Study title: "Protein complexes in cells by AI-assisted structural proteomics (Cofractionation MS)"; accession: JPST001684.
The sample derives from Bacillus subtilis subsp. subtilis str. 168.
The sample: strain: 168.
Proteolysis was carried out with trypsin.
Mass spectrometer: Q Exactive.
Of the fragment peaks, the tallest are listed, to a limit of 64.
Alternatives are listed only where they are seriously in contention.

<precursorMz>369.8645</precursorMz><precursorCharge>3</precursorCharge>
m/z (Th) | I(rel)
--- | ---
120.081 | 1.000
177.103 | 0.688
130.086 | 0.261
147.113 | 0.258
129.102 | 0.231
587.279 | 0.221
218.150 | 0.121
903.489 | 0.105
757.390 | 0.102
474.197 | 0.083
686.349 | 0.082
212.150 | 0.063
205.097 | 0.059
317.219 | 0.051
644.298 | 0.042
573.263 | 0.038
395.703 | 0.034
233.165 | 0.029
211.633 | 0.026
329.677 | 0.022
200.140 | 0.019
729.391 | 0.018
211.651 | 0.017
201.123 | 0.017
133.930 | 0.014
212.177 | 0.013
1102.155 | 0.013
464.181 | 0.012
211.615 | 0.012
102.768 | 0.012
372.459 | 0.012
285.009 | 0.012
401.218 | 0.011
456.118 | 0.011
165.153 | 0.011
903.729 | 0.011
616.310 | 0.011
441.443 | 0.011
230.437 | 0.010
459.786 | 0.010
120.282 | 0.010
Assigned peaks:
147.11  y(1) +K
218.15  y(2) +A
317.22  y(3) +V
395.70  y(7)^2
903.49  y(8) +I
205.10  b(2) +GF
129.10  y(1)-H2O
130.09  y(1)-NH3
200.14  y(2)-H2O
201.12  y(2)-NH3
686.35  y(6)-NH3
177.10  a(2)
474.20  int SRDD
120.08  imm(F)
Candidate: GFISRDDVAK [almost certain]
Elemental formula: C48H78N14O16; Share of listed intensity explained: 80%; Protein match: Uncharacterized sugar epimerase YhfK (yhfK, O07609); Protein positions: 173-182; Measured neutral mass: 1106.572 Da; Order taken from the database: G1-F2, S4-D7